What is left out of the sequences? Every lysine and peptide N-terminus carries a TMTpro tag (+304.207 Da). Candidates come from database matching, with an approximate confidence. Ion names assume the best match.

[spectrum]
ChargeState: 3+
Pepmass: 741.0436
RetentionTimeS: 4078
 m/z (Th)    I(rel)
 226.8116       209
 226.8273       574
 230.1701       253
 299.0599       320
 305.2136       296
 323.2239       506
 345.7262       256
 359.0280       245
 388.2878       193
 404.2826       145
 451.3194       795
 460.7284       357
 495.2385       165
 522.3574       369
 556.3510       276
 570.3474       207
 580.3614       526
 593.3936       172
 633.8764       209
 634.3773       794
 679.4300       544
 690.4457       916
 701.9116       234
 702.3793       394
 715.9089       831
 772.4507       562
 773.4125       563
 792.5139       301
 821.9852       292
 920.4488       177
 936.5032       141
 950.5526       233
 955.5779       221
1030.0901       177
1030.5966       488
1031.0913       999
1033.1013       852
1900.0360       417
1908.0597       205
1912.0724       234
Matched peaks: y1 +K at 451.3194; y2 +A at 522.3574; y3 +A at 593.3936; y4 +P at 690.4457; y4++ at 345.7262; b3 +SYF at 702.3793; b4 +A at 773.4125; b5 +M[+15.9949] at 920.4488; cleaved tag at 305.2136
Proposed sequence: SYFAM[+15.9949]SM[+15.9949]FETPAAK, 99%
Mods: oxidation on M5 and oxidation on M7 | Calculated mass: 2220.1092 Da | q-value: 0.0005 | Species: Bdellovibrio bacteriovorus

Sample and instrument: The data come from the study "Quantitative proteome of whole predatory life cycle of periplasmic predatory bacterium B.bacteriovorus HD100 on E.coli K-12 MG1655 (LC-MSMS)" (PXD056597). The sample was sourced from Bdellovibrio bacteriovorus HD100. Enzyme: trypsin. Source instrument: Orbitrap Fusion Lumos.